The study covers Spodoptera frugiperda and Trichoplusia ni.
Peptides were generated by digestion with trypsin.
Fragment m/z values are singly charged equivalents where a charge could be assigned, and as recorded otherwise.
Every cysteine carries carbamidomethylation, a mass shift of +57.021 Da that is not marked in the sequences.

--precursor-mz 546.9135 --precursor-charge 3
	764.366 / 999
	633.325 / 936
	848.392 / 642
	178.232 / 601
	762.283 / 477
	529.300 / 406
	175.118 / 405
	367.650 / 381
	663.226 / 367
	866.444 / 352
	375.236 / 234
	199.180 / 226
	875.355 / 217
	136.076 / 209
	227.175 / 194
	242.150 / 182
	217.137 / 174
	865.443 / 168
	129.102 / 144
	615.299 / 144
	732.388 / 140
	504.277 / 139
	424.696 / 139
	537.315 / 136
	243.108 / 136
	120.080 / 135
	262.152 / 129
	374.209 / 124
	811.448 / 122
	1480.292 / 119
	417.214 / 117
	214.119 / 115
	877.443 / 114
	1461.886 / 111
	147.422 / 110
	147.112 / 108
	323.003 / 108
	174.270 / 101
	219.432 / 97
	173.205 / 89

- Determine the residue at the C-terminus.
  Arginine (R)

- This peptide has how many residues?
  The peptide is 13 residues long.

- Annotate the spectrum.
  - 175.118: y_1 +R
- 262.152: y_2 +S
- 375.236: y_3 +L
- 504.277: y_4 +E
- 633.325: y_5 +E
- 764.366: y_6 +M
- 877.443: y_7 +I
- 663.226: b_5
- 762.283: b_6 +V
- 875.355: b_7 +I
- 615.299: y_5-H2O
- 136.076: Imm-Y

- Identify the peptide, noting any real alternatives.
  YSDHCVIMEELSR [very strong, 99%]

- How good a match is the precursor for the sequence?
  +0.5 ppm, based on a calculated m/z of 546.9132.

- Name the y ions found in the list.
  y1, y2, y3, y4, y5, y6 and y7.

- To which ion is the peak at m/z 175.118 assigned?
  The ion at m/z 175.118 is y_1, corresponding to the last residue (R), charge 1+.